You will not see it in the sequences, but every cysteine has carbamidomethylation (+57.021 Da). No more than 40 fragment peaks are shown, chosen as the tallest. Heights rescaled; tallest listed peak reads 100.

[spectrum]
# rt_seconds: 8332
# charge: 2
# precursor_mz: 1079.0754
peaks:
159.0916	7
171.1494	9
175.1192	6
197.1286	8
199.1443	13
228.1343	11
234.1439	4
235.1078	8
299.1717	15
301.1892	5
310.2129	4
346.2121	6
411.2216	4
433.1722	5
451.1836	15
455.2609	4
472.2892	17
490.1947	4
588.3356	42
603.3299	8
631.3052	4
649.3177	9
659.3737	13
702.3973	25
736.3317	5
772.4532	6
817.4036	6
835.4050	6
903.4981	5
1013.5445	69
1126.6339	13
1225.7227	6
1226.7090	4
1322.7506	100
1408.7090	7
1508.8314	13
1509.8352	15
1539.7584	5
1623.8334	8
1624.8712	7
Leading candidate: VVFSTDWPVIPVDVMPSLR - tentative, 50% or VVFSTDWPVIPVDVMPSIR - tentative, 50%
Leucine and isoleucine cannot be told apart here.
Precursor neutral mass: 2156.136 Da
Annotated peaks (top candidate): 1322.7506 = y12, 1013.5445 = y9, 702.3973 = y6, 472.2892 = y4, 1509.8352 = y13 isotope, 451.1836 = FSTD internal, 1508.8314 = y13, 1126.6339 = y10, 199.1443 = b2, 649.3177 = b6, 171.1494 = a2, 235.1078 = FS internal, 197.1286 = PV internal, 603.3299 = y5, 159.0916 = imm(W), 175.1192 = y1, 835.4050 = b7, 346.2121 = b3, 310.2129 = PVI internal, 455.2609 = y4-NH3, 490.1947 = STDW internal, 631.3052 = b6-H2O, 411.2216 = PVDV internal
Likely interfering peptide: LNAFTAMYNDLMLAPSGLSK (2+), giving 228.1343 = b2, 234.1439 = y2, 299.1717 = b3, 588.3356 = y6, 659.3737 = y7, 772.4532 = y8, 903.4981 = y9, 1408.7090 = y13, 1539.7584 = y14

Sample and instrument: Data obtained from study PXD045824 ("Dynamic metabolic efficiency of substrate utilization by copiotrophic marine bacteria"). Species in the dataset: Alteromonas macleodii and Ruegeria pomeroyi DSS-3. Recorded for this sample: strain: DSS-3; material: cells; medium: acetate. The proteins had been digested by trypsin. What were the spectra measured on? Orbitrap Fusion.